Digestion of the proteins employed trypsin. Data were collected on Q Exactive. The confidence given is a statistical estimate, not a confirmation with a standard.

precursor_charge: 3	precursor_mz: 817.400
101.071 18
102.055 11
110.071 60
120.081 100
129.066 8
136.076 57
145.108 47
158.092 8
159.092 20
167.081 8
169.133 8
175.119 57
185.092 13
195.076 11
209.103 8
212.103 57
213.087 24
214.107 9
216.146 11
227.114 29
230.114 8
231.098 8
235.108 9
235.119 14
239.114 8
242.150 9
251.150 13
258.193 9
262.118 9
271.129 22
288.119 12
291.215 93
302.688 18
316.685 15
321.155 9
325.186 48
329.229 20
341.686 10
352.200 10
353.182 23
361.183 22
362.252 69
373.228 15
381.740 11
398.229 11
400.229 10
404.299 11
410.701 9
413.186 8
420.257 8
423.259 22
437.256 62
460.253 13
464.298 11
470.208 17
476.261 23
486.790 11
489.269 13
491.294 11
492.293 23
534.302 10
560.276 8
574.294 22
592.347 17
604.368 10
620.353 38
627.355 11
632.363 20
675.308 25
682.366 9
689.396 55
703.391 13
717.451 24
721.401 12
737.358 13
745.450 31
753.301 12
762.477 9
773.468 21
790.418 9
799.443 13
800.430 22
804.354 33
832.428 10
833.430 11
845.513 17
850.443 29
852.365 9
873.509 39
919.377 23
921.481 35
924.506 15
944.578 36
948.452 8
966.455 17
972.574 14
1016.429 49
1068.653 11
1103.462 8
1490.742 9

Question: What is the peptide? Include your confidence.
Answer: [iTRAQ4plex]-RSPFLQVFNNSPDESSYYR
Match confidence: 0.99
Runners-up: nothing close

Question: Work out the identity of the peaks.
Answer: 120.081: immonium F, 437.256: b6²⁺, 175.119: y1, 136.076: immonium Y, 1016.429: y8, 145.108: cleaved tag, 873.509: b6, 944.578: a7, 804.354: y6, 745.450: b5, 675.308: y5, 717.451: a5, 919.377: y7, 632.363: b4, 101.071: immonium Q, 845.513: a6, 373.228: b5²⁺, 316.685: b4²⁺, 972.574: b7, 486.790: b7²⁺, 102.055: immonium E, 604.368: a4, 321.155: y2-NH3, 1103.462: y9, 158.092: y1-NH3

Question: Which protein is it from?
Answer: Protein transport protein Sec23A (Sec23a, Q01405), residues 586 to 604; it is shared, with other genes numbering 1.